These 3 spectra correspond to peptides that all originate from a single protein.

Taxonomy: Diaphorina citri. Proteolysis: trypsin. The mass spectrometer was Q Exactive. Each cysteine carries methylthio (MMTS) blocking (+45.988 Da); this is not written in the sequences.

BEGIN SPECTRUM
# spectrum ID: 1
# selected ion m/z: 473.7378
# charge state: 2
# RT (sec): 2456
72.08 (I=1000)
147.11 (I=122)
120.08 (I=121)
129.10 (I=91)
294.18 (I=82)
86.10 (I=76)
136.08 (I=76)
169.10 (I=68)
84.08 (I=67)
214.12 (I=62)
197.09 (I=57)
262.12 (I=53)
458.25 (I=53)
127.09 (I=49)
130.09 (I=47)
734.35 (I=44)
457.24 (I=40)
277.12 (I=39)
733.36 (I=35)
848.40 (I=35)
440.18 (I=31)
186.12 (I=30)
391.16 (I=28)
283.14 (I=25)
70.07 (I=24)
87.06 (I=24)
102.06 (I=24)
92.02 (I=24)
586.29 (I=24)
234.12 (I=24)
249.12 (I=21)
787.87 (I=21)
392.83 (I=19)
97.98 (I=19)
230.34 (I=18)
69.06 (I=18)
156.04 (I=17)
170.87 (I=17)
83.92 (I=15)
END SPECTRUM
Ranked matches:
1. VNFEYFK	99%
Peak annotations:
- 72.08: immonium V
- 84.08: immonium K-NH3
- 87.06: immonium N
- 102.06: immonium E
- 120.08: immonium F
- 129.10: y1-H2O+
- 130.09: y1-NH3+
- 136.08: immonium Y
- 147.11: y1+
- 186.12: a2+
- 197.09: b2-NH3+
- 214.12: b2+
- 234.12: int. NF-CO
- 249.12: int. FE-CO
- 262.12: int. NF
- 277.12: int. FE
- 294.18: y2+
- 391.16: int. NFE
- 440.18: int. FEY
- 457.24: y3+
- 586.29: y4+
- 733.36: y5+

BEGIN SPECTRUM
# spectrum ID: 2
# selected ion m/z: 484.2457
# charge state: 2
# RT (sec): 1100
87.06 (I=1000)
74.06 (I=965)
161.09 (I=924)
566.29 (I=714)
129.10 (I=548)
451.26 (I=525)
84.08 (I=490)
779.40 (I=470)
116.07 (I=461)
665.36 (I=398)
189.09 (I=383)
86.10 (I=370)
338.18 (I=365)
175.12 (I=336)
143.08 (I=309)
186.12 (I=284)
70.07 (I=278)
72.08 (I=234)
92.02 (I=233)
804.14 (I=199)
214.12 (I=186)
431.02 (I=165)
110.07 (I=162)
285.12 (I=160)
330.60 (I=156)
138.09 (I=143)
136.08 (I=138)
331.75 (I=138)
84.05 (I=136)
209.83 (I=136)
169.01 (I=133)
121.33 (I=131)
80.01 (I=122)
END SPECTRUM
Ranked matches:
1. TSNVDIYR	99%
Peak annotations:
- 72.08: immonium V
- 74.06: a1+
- 86.10: immonium L/I
- 87.06: immonium N
- 136.08: immonium Y
- 161.09: a2+
- 175.12: y1+
- 186.12: int. NV-CO
- 189.09: b2+
- 214.12: int. NV
- 285.12: b3-H2O+
- 338.18: y2+
- 451.26: y3+
- 566.29: y4+
- 665.36: y5+
- 779.40: y6+

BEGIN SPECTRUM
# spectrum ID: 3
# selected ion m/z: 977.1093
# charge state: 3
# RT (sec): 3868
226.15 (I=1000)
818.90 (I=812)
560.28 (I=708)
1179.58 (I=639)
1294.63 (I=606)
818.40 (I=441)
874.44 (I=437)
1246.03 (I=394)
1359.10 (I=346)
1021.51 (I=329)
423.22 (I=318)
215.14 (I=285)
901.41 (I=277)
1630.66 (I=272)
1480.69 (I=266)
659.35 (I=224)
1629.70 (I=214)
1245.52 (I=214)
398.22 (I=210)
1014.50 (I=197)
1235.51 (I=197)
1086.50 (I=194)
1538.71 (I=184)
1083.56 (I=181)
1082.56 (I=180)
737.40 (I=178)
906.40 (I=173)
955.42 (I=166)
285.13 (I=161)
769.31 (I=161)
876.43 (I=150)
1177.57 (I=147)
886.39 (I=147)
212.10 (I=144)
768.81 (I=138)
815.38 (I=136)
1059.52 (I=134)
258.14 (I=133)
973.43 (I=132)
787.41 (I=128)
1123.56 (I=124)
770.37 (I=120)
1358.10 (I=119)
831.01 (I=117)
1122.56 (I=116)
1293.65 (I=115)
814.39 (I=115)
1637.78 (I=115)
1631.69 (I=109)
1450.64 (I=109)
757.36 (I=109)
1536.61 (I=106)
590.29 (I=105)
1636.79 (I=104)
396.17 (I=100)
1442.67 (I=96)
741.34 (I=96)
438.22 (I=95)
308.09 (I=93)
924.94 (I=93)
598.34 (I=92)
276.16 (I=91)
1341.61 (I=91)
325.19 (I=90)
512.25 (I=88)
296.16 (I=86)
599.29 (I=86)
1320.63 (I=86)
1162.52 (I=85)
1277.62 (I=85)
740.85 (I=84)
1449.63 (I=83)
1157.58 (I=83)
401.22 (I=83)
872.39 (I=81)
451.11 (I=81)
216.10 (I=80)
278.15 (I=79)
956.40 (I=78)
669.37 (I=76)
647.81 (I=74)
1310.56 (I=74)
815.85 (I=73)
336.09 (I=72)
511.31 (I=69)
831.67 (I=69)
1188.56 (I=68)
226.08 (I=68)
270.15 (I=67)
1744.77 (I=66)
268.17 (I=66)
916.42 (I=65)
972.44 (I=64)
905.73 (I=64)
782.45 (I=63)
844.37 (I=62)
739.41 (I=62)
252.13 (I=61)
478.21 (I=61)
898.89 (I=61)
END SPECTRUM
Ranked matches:
1. TIPKPATNQCSLCWDGTFSQVHFEK	99%
Peak annotations:
- 215.14: b2+
- 252.13: int. PAT-H2O
- 258.14: y2-H2O+
- 270.15: int. PAT
- 276.16: y2+
- 423.22: y3+
- 451.11: int. CWD
- 512.25: int. PATNQ
- 560.28: y4+
- 590.29: y10++
- 647.81: y11++
- 659.35: y5+
- 740.85: y12++
- 770.37: y6-NH3+
- 787.41: y6+
- 874.44: y7+
- 905.73: y23+++
- 906.40: y15-H2O++
- 1021.51: y8+
- 1122.56: y9+
- 1179.58: y10+
- 1245.52: y21++
- 1246.03: y21++ iso1
- 1294.63: y11+
- 1358.10: y23++
- 1449.63: b13+
- 1450.64: b13+ iso1
- 1480.69: y12+
- 1629.70: y13+

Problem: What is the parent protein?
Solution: Uncharacterized protein LOC113469268 (LOC113469268, A0A3Q0J7F0).

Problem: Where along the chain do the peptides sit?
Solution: TIPKPATNQCSLCWDGTFSQVHFEK (41-65), TSNVDIYR (74-81), VNFEYFK (526-532).

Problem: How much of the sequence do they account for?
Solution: 7% of the sequence (40 out of 553 residues).